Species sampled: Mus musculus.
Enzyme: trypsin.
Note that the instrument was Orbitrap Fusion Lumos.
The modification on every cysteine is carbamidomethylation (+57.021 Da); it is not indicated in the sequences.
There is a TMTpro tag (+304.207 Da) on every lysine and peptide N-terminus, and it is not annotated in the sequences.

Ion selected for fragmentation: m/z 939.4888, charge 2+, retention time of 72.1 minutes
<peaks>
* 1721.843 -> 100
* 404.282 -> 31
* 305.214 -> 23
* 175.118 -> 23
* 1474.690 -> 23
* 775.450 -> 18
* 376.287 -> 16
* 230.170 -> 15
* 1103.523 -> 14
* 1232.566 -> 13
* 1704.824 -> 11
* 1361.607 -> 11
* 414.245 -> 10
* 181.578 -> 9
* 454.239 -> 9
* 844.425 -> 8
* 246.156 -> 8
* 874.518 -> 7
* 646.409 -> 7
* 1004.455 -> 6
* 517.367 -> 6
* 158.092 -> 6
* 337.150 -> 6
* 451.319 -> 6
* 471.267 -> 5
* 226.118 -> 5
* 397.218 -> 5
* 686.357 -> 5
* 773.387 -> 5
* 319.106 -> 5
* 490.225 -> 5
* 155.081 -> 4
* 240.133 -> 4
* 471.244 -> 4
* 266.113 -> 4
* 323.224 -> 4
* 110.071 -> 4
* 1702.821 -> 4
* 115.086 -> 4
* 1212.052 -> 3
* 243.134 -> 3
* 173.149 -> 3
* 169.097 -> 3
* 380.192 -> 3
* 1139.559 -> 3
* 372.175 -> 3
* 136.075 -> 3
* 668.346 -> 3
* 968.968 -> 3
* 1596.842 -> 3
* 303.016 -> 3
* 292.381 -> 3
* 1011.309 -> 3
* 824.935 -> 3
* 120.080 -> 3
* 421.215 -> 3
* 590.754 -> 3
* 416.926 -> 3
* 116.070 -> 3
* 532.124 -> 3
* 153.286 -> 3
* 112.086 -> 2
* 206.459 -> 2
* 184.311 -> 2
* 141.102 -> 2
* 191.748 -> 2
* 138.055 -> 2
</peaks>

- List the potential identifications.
  VLEEVCASSQGPAAR - confident

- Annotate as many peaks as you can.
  {"imm. R-NH3": 112.086, "int PA-CO": 141.102, "int GP": 155.081, "y(1)-NH3+": 158.092, "int PA": 169.097, "y(1)+": 175.118, "int GPA": 226.118, "int PAA": 240.133, "int LE": 243.134, "y(2)+": 246.156, "cleaved tag": 305.214, "int CAS": 319.106, "int LEE": 372.175, "a(1)+": 376.287, "y(4)-NH3+": 397.218, "b(1)+": 404.282, "y(4)+": 414.245, "y(5)-NH3+": 454.239, "int LEEV": 471.244, "y(5)+": 471.267, "b(2)+": 517.367, "b(3)+": 646.409, "y(7)-H2O+": 668.346, "y(7)+": 686.357, "y(8)+": 773.387, "b(4)+": 775.450, "y(9)+": 844.425, "b(5)+": 874.518, "y(10)+": 1004.455, "y(11)+": 1103.523, "y(12)+": 1232.566, "y(13)+": 1361.607, "y(14)+": 1474.690}

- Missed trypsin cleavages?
  There are none.

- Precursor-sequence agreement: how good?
  The calculated m/z equals 939.4892; accordingly, the error equals -0.4 ppm.

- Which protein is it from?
  RRP12-like protein (Rrp12, Q6P5B0), residues 795 to 809.